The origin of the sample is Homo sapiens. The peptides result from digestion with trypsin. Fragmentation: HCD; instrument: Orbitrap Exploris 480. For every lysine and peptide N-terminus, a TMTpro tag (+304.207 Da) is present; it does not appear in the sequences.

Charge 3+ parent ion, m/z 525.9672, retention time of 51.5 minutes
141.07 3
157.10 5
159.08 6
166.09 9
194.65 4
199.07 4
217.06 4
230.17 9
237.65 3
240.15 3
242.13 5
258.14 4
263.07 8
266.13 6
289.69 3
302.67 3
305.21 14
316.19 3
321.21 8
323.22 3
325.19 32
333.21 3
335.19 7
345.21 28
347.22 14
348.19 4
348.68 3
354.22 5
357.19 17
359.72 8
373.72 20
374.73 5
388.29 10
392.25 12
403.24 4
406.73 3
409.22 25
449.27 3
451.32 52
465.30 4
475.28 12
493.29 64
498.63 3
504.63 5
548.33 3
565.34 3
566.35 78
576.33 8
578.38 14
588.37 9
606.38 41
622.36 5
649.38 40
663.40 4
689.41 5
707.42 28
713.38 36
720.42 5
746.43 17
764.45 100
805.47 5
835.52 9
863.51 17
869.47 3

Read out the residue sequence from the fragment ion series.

In neutral form, the 3+ precursor at m/z 525.9672 has a mass of 1574.880 Da.

y ladder, read from the C-terminal end, beginning with water plus a proton (19.018):
y1 451.32: +432.30 = K(+304.21)
y2 566.35: +115.03 = D
y3 713.38: +147.03 = M(+15.99)
y? 869.47: +156.09 = a mass that would fit R, or G + V
Spacing between the final y ion and MH+: 706.42 = unidentified residues

Starting from a proton (1.007), the b series reads from the N-terminus:
b1 392.25: +391.24 = S with the terminal +304.21
b2 493.29: +101.04 = T
b3 606.38: +113.09 = L/I
b4 707.42: +101.04 = T
b5 764.45: +57.03 = G
b6 863.51: +99.06 = V
Between the last b ion and the whole peptide (MH+ - H2O): 694.37 = unidentified residues

The match is the peptide STITGVM(ox)DK. Its calculated mass is 1574.883 Da. Note that the steps do not separate L from I.

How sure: confident, 99%
Assignments: {"141.07": "TG-H2O internal", "157.10": "GV internal", "159.08": "TG internal", "258.14": "TGV internal", "263.07": "M(ox)D internal", "305.21": "tag ion", "325.19": "y3-CH4SO++", "348.19": "y3-H2O++", "348.68": "y3-NH3++", "357.19": "y3++", "374.73": "y4-CH4SO++", "392.25": "b1+", "406.73": "y4++", "451.32": "y1+", "465.30": "a2+", "475.28": "b2-H2O+", "493.29": "b2+", "504.63": "prec-CH4SO+++", "548.33": "y2-H2O+", "566.35": "y2+", "578.38": "a3+", "588.37": "b3-H2O+", "606.38": "b3+", "649.38": "y3-CH4SO+", "689.41": "b4-H2O+", "707.42": "b4+", "713.38": "y3+", "746.43": "b5-H2O+", "764.45": "b5+", "805.47": "y5-CH4SO+", "835.52": "a6+", "863.51": "b6+", "869.47": "y5+"}